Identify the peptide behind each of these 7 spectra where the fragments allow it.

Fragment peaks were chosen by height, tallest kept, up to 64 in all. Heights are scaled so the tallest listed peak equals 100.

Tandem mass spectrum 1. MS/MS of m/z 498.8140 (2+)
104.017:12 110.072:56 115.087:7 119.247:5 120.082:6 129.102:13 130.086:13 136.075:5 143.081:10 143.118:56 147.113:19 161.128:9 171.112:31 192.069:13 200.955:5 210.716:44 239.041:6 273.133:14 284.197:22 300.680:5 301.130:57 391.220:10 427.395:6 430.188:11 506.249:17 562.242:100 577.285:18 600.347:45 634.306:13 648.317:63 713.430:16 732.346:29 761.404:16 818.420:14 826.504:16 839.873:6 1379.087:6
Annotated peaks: 600.347 (y5); 300.680 (y5++); 713.430 (y6 +L); 826.504 (y7 +I); 171.112 (b2 +GI); 284.197 (b3 +I); 143.118 (a2)
Peptide call: GIILPQSIR - toss-up, 60%

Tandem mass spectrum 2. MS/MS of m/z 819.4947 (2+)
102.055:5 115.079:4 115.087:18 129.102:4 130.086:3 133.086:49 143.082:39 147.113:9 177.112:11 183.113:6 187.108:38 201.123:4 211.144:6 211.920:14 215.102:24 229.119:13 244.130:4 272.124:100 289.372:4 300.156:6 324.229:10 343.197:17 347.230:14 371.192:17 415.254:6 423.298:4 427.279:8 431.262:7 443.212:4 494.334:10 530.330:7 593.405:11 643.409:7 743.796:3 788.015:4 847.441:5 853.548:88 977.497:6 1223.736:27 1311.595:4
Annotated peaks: nothing assigned
Peptide call: unidentified

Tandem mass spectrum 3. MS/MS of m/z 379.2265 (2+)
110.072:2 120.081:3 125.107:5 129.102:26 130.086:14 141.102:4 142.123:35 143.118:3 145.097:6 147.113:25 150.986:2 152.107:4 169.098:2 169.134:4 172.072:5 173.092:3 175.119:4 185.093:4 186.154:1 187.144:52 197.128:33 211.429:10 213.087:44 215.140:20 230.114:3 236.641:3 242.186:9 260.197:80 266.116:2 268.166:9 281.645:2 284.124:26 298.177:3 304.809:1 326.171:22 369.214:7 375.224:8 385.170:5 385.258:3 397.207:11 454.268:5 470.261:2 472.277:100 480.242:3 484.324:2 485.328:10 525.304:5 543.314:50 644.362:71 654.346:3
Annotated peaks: 147.113 (y1 +K); 260.197 (y2 +L); 375.224 (y3 +D); 472.277 (y4 +P); 236.641 (y4++); 543.314 (y5 +A); 644.362 (y6 +T); 215.140 (b2 +IT); 129.102 (y1-H2O); 130.086 (y1-NH3); 242.186 (y2-H2O); 454.268 (y4-H2O); 525.304 (y5-H2O); 197.128 (b2-H2O); 268.166 (b3-H2O); 480.242 (b5-H2O); 187.144 (a2); 141.102 (internal AP-CO); 145.097 (internal TA-CO); 169.098 (internal AP); 173.092 (internal TA); 185.093 (internal PD-CO); 213.087 (internal PD); 284.124 (internal APD); 326.171 (internal PDL); 385.170 (internal TAPD); 397.207 (internal APDL)
Peptide call: ITAPDLK - near certain, 99%

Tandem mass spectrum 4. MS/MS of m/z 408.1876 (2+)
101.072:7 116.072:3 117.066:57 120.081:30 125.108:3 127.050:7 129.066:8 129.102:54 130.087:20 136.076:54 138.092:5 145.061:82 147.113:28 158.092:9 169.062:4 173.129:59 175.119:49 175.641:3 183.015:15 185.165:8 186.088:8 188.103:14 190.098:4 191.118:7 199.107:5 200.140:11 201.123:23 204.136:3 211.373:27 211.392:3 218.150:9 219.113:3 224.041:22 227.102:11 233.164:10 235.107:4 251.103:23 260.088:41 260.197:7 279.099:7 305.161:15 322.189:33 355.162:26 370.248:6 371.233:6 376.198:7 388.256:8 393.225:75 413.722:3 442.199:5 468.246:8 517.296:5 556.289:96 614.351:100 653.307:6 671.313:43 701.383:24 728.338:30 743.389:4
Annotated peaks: nothing assigned
Peptide call: not identified

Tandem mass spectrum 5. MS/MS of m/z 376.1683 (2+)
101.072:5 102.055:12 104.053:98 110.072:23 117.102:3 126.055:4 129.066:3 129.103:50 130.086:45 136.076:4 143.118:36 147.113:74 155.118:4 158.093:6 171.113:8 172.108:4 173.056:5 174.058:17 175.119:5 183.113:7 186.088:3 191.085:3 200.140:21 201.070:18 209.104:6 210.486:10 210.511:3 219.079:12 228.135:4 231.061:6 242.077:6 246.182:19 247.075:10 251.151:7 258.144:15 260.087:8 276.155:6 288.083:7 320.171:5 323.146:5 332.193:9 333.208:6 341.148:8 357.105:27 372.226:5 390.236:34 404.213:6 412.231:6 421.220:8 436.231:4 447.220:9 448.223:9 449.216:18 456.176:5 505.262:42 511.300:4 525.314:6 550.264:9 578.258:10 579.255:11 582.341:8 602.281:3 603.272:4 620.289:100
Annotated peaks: 147.113 (y1 +K); 246.182 (y2 +V); 390.236 (y4 +GS); 505.262 (y5 +D); 620.289 (y6 +D); 247.075 (b2 +MD); 129.103 (y1-H2O); 130.086 (y1-NH3); 372.226 (y4-H2O); 602.281 (y6-H2O); 219.079 (a2); 173.056 (internal DG); 231.061 (internal DD); 242.077 (internal DGS-H2O); 260.087 (internal DGS); 288.083 (internal DDG); 104.053 (imm M)
Peptide call: MDDGSVK - near certain, 98%

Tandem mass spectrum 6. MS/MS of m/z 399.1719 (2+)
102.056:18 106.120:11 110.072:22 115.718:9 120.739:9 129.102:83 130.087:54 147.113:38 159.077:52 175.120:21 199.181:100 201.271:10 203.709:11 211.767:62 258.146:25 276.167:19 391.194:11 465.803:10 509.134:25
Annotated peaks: nothing assigned
Peptide call: unidentified

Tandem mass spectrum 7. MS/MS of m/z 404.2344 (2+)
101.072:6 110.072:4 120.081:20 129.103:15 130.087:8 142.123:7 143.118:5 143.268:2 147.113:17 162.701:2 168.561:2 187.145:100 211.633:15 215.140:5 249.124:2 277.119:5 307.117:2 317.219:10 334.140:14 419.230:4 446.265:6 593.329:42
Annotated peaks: 147.113 (y1 +K); 317.219 (y3 +GL); 446.265 (y4 +E); 593.329 (y5 +F); 215.140 (b2 +TI); 129.103 (y1-H2O); 130.087 (y1-NH3); 187.145 (a2); 249.124 (internal FE-CO); 277.119 (internal FE); 334.140 (internal FEG); 120.081 (imm F)
Peptide call: TIFEGLK - likely, 80%

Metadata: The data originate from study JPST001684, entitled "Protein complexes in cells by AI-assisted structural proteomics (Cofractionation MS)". Organism(s): Bacillus subtilis subsp. subtilis str. 168. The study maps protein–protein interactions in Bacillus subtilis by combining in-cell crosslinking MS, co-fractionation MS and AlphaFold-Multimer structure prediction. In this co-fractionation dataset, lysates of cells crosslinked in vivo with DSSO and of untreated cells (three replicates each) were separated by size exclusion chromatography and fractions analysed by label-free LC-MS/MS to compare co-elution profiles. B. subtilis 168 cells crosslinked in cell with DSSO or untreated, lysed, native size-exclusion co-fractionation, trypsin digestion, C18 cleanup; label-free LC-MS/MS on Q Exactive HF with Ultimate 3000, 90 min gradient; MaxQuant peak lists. Proteolysis: trypsin.